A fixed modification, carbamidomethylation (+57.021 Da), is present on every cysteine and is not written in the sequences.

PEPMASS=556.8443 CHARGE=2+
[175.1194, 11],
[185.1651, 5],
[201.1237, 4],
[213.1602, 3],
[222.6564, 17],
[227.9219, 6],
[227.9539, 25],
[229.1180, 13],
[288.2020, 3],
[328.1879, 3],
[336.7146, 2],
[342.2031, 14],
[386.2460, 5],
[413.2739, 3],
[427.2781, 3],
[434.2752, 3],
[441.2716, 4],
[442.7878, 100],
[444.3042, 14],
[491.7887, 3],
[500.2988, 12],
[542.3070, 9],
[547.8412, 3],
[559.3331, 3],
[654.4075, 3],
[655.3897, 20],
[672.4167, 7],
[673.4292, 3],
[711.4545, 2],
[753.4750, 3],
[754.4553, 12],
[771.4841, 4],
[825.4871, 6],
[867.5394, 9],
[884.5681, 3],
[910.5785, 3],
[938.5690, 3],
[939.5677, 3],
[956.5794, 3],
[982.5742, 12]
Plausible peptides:
* IDLVLDRIR	confident, 99%
Modified residues: none
Monoisotopic mass: 1111.6713 Da
Error: +2.4 ppm
Specificity: one end was not made by the enzyme
Order taken from the database: none
Peak assignments: y1 (175.1194) | int(LV-28) (185.1651) | a2 (201.1237) | int(LV) (213.1602) | b2 (229.1180) | y2 (288.2020) | int(DLV) (328.1879) | y5^2+ (336.7146) | b3 (342.2031) | y6^2+ (386.2460) | a4 (413.2739) | y3-17 (427.2781) | y7-17^2+ (434.2752) | b4 (441.2716) | y7^2+ (442.7878) | y3 (444.3042) | y8-17^2+ (491.7887) | y8^2+ (500.2988) | y4-17 (542.3070) | precursor-18^2+ (547.8412) | y4 (559.3331) | y5-18 (654.4075) | y5-17 (655.3897) | y5 (672.4167) | y6-18 (753.4750) | y6-17 (754.4553) | y6 (771.4841) | b7 (825.4871) | y7-17 (867.5394) | y7 (884.5681) | a8 (910.5785) | b8 (938.5690) | y8-17 (982.5742)

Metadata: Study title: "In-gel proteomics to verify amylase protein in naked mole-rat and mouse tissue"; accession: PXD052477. The study's record names Mus musculus and Heterocephalus glaber. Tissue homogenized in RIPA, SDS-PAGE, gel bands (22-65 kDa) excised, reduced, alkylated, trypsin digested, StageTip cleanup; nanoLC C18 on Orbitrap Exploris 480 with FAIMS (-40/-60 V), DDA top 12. Sample conditions: extract: in-gel tryptic digest. Peptides were generated by digestion with trypsin. Peptides were fragmented with HCD and the spectra were recorded on Orbitrap Exploris 480.